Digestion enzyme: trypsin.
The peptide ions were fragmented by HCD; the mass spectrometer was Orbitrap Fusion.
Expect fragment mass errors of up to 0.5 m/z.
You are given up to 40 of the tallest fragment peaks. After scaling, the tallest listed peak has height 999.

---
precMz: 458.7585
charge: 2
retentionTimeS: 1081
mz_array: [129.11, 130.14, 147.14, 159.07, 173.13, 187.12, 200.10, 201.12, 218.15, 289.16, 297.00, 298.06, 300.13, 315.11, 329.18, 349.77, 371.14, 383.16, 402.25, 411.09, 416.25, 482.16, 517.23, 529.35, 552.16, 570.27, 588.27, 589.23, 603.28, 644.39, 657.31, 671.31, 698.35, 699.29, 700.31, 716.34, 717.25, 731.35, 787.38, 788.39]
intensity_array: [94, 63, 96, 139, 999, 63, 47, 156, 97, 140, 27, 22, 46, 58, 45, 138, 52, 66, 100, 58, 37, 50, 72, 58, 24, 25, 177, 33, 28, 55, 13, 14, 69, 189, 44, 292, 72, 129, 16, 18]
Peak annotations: y1 +K at 147.14 | y2 +A at 218.15 | y3 +A at 289.16 | y4 +I at 402.25 | y5 +D at 517.23 | y6 +A at 588.27 | y7 +Q at 716.34 | b2 +SI at 201.12 | b3 +Q at 329.18 | b7 at 699.29 | y1-H2O at 129.11 | y2-H2O at 200.10 | y6-H2O at 570.27 | y7-H2O at 698.35 | y7-H2O 2+ at 349.77 | b4-NH3 at 383.16 | a2 at 173.13 | y6 M+1 at 589.23 | b7 M+1 at 700.31 | y7 M+1 at 717.25
Peptide call: SIQADIAAK
Chance of being right: 99%
Molecular formula: C39H69N11O14
Matched intensity: 75%
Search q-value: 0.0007
Neutral mass: 915.502 Da